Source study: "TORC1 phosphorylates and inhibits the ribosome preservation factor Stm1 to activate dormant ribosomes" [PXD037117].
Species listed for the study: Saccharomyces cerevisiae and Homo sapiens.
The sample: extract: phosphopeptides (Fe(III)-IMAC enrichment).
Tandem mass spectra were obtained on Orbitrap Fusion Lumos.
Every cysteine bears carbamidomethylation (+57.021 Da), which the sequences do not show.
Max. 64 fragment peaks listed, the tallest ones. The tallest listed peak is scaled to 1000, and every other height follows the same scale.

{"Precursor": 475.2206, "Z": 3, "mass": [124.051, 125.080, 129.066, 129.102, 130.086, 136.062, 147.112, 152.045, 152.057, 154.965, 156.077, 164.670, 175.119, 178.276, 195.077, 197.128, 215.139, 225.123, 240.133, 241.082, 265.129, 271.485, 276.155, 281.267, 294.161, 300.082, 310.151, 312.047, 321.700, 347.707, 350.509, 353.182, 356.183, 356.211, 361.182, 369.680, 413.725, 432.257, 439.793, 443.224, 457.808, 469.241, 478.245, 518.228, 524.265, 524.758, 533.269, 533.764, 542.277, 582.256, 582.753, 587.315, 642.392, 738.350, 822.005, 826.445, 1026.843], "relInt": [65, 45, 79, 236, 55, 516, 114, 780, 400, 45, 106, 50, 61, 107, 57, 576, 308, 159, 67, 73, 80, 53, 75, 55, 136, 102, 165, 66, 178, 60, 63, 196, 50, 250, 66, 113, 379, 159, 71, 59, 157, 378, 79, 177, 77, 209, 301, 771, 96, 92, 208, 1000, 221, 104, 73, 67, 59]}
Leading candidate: ELQEDS[Phospho]PIREK
Probability: 99%
Competing matches: nothing close
Molecular formula: C56H95N16O25P; Share of listed intensity explained: 29%; Bond coverage: 4 of 10; Neutral mass: 1422.640 Da; Order not fixed by the main ion series: E1-S6, P7-I8
Marked peaks: 129.102 y1-H2O, 130.086 y1-NH3, 147.112 y1, 215.139 a2, 225.123 b2-H2O, 276.155 y2, 321.700 y5++, 353.182 b3-H2O, 356.211 y6-H3PO4++, 413.725 y7-H3PO4++, 432.257 y3, 478.245 y8-H3PO4++, 518.228 y8-H2O++, 542.277 y9-H3PO4++, 582.256 y9-H2O++, 582.753 y9-NH3++, 642.392 y5, 826.445 y7-H3PO4